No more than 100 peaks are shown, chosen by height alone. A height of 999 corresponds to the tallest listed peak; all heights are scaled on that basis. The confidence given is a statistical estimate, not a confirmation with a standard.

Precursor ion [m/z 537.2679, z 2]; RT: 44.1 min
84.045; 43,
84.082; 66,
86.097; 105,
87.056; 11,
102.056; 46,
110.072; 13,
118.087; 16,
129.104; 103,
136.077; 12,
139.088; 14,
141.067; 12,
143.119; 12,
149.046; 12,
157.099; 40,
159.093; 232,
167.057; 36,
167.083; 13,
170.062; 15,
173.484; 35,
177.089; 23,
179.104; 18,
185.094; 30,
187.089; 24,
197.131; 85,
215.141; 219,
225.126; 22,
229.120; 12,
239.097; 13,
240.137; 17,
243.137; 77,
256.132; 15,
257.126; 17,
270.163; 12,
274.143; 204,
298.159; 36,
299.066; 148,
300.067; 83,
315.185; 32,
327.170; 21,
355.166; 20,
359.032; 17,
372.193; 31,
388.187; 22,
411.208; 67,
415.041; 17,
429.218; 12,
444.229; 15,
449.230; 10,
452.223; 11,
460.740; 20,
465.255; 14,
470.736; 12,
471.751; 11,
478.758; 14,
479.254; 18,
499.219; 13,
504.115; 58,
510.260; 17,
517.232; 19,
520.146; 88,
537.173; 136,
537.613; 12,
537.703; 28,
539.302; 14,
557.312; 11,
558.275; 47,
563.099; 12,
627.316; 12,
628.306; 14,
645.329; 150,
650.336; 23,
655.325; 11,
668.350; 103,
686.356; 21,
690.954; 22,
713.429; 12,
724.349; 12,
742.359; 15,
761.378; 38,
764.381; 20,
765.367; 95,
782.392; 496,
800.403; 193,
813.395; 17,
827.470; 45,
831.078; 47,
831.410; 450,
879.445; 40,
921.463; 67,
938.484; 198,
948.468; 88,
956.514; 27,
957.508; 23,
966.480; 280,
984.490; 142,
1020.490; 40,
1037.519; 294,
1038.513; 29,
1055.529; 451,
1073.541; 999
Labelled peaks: 177.089: y2+ | 274.143: y3+ | 388.187: y4+ | 517.232: y5+ | 645.329: y6+ | 831.410: y7+ | 243.137: b2+ | 429.218: b3+ | 557.312: b4+ | 686.356: b5+ | 800.403: b6+ | 449.230: b7++ | 984.490: b8+ | 256.132: y3-H2O+ | 499.219: y5-H2O+ | 627.316: y6-H2O+ | 628.306: y6-NH3+ | 813.395: y7-H2O+ | 225.126: b2-H2O+ | 411.208: b3-H2O+ | 539.302: b4-H2O+ | 668.350: b5-H2O+ | 782.392: b6-H2O+ | 879.445: b7-H2O+ | 966.480: b8-H2O+ | 102.056: a1+ | 215.141: a2+ | 1073.541: p+ | 157.099: PS-CO internal | 167.083: PS-H2O internal | 185.094: PS internal | 315.185: WK internal | 372.193: KEN internal | 444.229: WKE internal | 558.275: WKEN internal | 84.045: Imm-E-H2O | 84.082: Imm-K-NH3 | 86.097: Imm-L/I | 87.056: Imm-N | 159.093: Imm-W
Best hit: ELWKENPSA
Confidence: 99%
Error: +2.2 ppm
Cleavages seen: 7 of 8
Protein: Regulator of nonsense transcripts 1 (UPF1, Q92900)
Protein positions: 267-275
Species: Homo sapiens

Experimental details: Species of origin: Homo sapiens. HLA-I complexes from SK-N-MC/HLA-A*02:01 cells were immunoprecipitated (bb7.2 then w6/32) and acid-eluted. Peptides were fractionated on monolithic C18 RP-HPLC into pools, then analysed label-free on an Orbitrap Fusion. Sample conditions: run type: fraction series; strain: SK-N-MC expressing HLA-A*02:01; material: cells; health: Ewing sarcoma; treatment: untreated; extract: HLA class I peptides (bb7.2 immunoprecipitation); fraction: 5. The peptides under study were measured in the absence of a protease digestion step. What were the spectra measured on? Orbitrap Fusion.